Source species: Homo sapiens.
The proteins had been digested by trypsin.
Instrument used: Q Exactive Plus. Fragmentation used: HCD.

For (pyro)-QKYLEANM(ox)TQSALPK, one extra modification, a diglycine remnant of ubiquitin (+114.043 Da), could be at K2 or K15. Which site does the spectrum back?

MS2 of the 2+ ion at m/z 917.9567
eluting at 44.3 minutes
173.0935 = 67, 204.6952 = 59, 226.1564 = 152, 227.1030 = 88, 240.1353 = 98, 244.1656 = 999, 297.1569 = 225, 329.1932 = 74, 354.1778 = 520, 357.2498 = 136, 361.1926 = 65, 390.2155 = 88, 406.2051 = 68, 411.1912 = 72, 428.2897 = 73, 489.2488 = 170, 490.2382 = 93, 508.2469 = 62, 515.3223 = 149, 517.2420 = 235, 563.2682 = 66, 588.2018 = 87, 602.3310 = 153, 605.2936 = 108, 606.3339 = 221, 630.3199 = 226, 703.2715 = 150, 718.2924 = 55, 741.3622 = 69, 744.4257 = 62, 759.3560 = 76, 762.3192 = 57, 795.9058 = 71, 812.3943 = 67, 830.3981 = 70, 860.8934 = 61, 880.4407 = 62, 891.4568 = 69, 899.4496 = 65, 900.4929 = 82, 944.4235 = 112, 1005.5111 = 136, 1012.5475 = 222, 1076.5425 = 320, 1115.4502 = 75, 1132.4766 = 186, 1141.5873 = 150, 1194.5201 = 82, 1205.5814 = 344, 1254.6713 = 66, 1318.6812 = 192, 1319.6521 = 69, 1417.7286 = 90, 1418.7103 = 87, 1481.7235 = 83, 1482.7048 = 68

y2 at 244.1656, b2 at 354.1778 and y11 at 1205.5814: consistent with K2, not with K15. The residue carrying it is K2: (pyro)-QK(gg)YLEANM(ox)TQSALPK.

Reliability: secure
Assigned peaks:
y2 244.17
b2 354.18
y11 1205.58
y10 1076.54
b3 517.24
b4 630.32
y10-64 1012.55
y12 1318.68
a3 489.25
a4 602.33
y2-18 226.16
y11-64 1141.59
y5 515.32
y9 1005.51
y3 357.25
y13-64 1417.73
y13 1481.72
b5 759.36
y4 428.29
b6 830.40
y8 891.46
y13^2 741.36
b6-18 812.39
y12-64 1254.67
y7 744.43